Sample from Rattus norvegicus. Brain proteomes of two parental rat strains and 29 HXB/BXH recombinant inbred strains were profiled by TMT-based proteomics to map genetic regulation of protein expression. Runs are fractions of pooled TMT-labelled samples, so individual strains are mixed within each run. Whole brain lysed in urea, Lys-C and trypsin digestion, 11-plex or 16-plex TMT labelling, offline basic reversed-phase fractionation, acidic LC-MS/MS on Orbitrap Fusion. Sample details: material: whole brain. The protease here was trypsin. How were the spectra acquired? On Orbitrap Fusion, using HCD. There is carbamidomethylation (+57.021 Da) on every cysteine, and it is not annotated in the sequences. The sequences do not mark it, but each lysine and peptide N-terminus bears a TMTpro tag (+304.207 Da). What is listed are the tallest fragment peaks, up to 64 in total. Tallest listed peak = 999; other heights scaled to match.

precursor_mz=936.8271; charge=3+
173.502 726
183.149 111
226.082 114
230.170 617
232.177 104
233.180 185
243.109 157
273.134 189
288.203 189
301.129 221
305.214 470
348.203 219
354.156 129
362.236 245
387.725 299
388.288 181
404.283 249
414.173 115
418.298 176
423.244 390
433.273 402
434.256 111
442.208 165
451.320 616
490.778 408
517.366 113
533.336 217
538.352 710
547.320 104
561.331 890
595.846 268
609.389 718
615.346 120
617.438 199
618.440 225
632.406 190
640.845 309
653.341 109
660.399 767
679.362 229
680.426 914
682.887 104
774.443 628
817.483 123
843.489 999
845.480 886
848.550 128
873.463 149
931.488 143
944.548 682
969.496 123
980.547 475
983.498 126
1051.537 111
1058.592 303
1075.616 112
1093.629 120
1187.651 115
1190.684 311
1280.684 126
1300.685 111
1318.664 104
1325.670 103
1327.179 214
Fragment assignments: y5 = 843.489; y4 = 680.426; b3 = 561.331; b6 = 845.480; b4 = 660.399; y3 = 609.389; y2 = 538.352; b7 = 944.548; b5 = 774.443; y1 = 451.320; y6 = 980.547; intact tag = 305.214; y6(2+) = 490.778; b2 = 433.273; y8 = 1190.684; b8 = 1058.592; y8(2+) = 595.846; b1 = 362.236; internal-HY = 301.129; internal-PLH = 348.203; a3 = 533.336; a4 = 632.406; internal-HY-CO = 273.134; internal-NQ = 243.109; b16(2+) = 983.498; a6 = 817.483; y7 = 1093.629; internal-NQNG = 414.173; y7-H2O = 1075.616; b10 = 1300.685; internal-PLHYAA = 653.341; y7(2+) = 547.320
Proposed peptide: GAQVNAVNQNGCTPLHYAASK (0.99)
Mods: only the fixed ones
Calculated monoisotopic mass: 2807.4634 Da
Matched intensity: 67%
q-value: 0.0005
Taxon: Rattus norvegicus
Neutral mass: 2807.459 Da